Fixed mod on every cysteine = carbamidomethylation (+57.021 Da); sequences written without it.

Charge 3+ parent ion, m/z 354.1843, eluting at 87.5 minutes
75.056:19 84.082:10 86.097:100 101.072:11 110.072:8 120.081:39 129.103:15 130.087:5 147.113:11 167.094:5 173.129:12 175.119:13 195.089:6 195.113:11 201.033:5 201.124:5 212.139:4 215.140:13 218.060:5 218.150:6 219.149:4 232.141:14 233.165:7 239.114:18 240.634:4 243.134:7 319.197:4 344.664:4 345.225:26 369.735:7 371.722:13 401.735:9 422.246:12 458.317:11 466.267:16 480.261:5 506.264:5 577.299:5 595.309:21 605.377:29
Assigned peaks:
y1: 175.119
y2: 232.141
y3: 345.225
y5: 605.377
y6²⁺: 371.722
y7²⁺: 422.246
b2: 218.060
TH internal: 239.114
Imm-L/I: 86.097
Imm-H: 110.072
Imm-F: 120.081
Candidate: GCTHFIIGR
Confidence: 0.99
PTMs: only the fixed ones | Calculated mass: 1059.5284 Da | Explained intensity: 53% | Bonds covered: 6 of 8 | Specificity: one end was not made by the enzyme

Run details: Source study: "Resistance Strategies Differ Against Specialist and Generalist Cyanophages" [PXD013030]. Sample details: organism: Synechococcus; treatment: cyanophage infection. The proteins underwent trypsin digestion. The measurements used Q Exactive as the mass spectrometer and HCD for fragmentation.